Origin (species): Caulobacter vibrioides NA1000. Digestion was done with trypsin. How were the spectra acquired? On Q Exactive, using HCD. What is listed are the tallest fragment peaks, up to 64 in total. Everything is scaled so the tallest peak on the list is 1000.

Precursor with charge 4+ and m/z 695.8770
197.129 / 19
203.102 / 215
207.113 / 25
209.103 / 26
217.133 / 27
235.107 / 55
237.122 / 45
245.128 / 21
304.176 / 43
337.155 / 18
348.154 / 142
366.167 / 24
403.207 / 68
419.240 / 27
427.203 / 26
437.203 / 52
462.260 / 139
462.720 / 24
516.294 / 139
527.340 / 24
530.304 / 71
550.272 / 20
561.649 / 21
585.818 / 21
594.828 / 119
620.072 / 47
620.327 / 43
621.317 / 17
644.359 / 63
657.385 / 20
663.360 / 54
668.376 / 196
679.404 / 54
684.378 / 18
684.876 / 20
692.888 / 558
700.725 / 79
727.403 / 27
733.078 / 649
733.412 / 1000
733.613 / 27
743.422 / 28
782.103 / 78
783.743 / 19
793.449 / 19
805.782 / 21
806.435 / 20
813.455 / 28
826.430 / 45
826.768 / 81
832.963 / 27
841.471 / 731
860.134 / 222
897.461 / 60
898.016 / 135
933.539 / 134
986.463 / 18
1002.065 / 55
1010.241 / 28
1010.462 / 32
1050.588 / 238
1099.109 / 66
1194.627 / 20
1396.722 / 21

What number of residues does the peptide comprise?
It contains 26 residues.

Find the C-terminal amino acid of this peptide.
Arginine [R].

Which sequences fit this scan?
  TTYAFPPHAIPTVPVEGSGALFPVRR (almost certain, 99%)

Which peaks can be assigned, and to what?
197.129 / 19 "internal VP"
203.102 / 215 "b2"
207.113 / 25 "internal YA-CO"
209.103 / 26 "internal HA"
217.133 / 27 "internal FP-CO"
235.107 / 55 "internal YA"
237.122 / 45 "unknown"
245.128 / 21 "internal FP"
304.176 / 43 "unknown"
337.155 / 18 "unknown"
348.154 / 142 "b3-H2O"
366.167 / 24 "b3"
403.207 / 68 "internal PPHA"
419.240 / 27 "internal PHAI"
427.203 / 26 "unknown"
437.203 / 52 "b4"
462.260 / 139 "y13 3+"
462.720 / 24 "unknown"
516.294 / 139 "internal PPHAI"
527.340 / 24 "y4"
530.304 / 71 "y10 2+"
550.272 / 20 "unknown"
561.649 / 21 "unknown"
585.818 / 21 "y11-H2O 2+"
594.828 / 119 "y11 2+"
620.072 / 47 "unknown"
620.327 / 43 "unknown"
621.317 / 17 "unknown"
644.359 / 63 "y12 2+"
657.385 / 20 "y5-NH3"
663.360 / 54 "unknown"
668.376 / 196 "y19 3+"
679.404 / 54 "unknown"
684.378 / 18 "y13-NH3 2+"
684.876 / 20 "y13-NH3 2+ isotope"
692.888 / 558 "y13 2+"
700.725 / 79 "y20 3+"
727.403 / 27 "unknown"
733.078 / 649 "y21 3+"
733.412 / 1000 "y14-H2O 2+"
733.613 / 27 "unknown"
743.422 / 28 "unknown"
782.103 / 78 "y22 3+"
783.743 / 19 "unknown"
793.449 / 19 "unknown"
805.782 / 21 "y23 3+"
806.435 / 20 "unknown"
813.455 / 28 "unknown"
826.430 / 45 "unknown"
826.768 / 81 "unknown"
832.963 / 27 "y16-NH3 2+"
841.471 / 731 "y16 2+"
860.134 / 222 "y24 3+"
897.461 / 60 "unknown"
898.016 / 135 "y17 2+"
933.539 / 134 "y18 2+"
986.463 / 18 "b9"
1002.065 / 55 "y19 2+"
1010.241 / 28 "unknown"
1010.462 / 32 "unknown"
1050.588 / 238 "y20 2+"
1099.109 / 66 "y21 2+"
1194.627 / 20 "unknown"
1396.722 / 21 "b13"